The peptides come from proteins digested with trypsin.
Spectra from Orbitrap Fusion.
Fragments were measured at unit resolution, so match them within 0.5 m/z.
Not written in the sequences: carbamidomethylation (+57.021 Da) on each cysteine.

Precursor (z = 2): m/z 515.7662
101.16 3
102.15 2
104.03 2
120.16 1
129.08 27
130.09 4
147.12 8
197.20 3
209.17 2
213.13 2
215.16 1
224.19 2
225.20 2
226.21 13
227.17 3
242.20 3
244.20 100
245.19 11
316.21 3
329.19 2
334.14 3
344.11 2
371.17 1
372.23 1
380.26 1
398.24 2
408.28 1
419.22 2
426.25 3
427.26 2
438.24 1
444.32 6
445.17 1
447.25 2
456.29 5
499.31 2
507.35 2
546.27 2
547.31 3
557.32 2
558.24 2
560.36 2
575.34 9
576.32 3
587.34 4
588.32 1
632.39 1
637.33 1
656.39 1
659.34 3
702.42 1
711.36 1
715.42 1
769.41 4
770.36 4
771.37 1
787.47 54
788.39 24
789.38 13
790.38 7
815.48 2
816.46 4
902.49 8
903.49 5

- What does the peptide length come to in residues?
  Residue count: 9.

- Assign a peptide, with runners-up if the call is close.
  {"KLSDMPDPK": 0.99}

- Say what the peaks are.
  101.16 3 a1
102.15 2 ?
104.03 2 imm. M
120.16 1 ?
129.08 27 y1-H2O
130.09 4 ?
147.12 8 y1
197.20 3 ?
209.17 2 ?
213.13 2 ?
215.16 1 ?
224.19 2 ?
225.20 2 b2-NH3
226.21 13 y2-H2O
227.17 3 ?
242.20 3 b2
244.20 100 y2
245.19 11 ?
316.21 3 ?
329.19 2 ?
334.14 3 ?
344.11 2 ?
371.17 1 ?
372.23 1 ?
380.26 1 ?
398.24 2 ?
408.28 1 ?
419.22 2 ?
426.25 3 b4-H2O
427.26 2 ?
438.24 1 ?
444.32 6 b4
445.17 1 b4 iso1
447.25 2 ?
456.29 5 y4
499.31 2 ?
507.35 2 ?
546.27 2 ?
547.31 3 a5
557.32 2 ?
558.24 2 ?
560.36 2 ?
575.34 9 b5
576.32 3 b5 iso1
587.34 4 y5
588.32 1 y5 iso1
632.39 1 ?
637.33 1 ?
656.39 1 ?
659.34 3 ?
702.42 1 ?
711.36 1 ?
715.42 1 ?
769.41 4 b7-H2O
770.36 4 b7-NH3
771.37 1 ?
787.47 54 b7
788.39 24 b7 iso1
789.38 13 y7
790.38 7 y7 iso1
815.48 2 ?
816.46 4 ?
902.49 8 y8
903.49 5 y8 iso1